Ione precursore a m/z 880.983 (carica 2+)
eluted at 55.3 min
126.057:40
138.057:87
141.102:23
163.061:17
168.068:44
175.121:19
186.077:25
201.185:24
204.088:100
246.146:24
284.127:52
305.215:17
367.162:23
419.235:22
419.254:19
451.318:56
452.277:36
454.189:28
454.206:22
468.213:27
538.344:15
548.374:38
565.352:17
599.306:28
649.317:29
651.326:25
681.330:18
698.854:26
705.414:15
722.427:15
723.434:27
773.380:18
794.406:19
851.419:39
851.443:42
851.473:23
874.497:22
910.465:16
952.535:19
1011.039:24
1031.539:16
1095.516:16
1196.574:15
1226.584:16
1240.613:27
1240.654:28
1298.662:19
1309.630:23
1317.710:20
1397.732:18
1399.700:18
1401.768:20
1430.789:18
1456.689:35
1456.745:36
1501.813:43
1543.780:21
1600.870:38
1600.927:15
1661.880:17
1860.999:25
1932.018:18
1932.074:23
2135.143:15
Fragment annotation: 175.121: y1+ +R | 419.235: y3+ +MI | 681.330: y5+ +FD | 794.406: y6+ +L | 851.443: y7+ +G | 1095.516: y9+ +ED | 1196.574: y10+ +T | 1309.630: y11+ +L | 452.277: b1+ +(+304.21)-F | 565.352: b2+ +L | 910.465: b5+ +TED
Peptide: (+304.21)-FLTEDGLFDMIR
Estimated confidence: 0.90
Cleavages seen: 8 of 11
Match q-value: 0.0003
Residues whose order the peaks leave open: E4-D5, F8-D9, M10-I11

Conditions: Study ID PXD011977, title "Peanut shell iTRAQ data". Sample: Arachis hypogaea. Conditions of this sample: run type: fraction series; material: shell; extract: high-pH reversed-phase peptide fraction; itraq channels: mixed treatment conditions. The peptides result from digestion with trypsin. Acquired on TripleTOF 5600.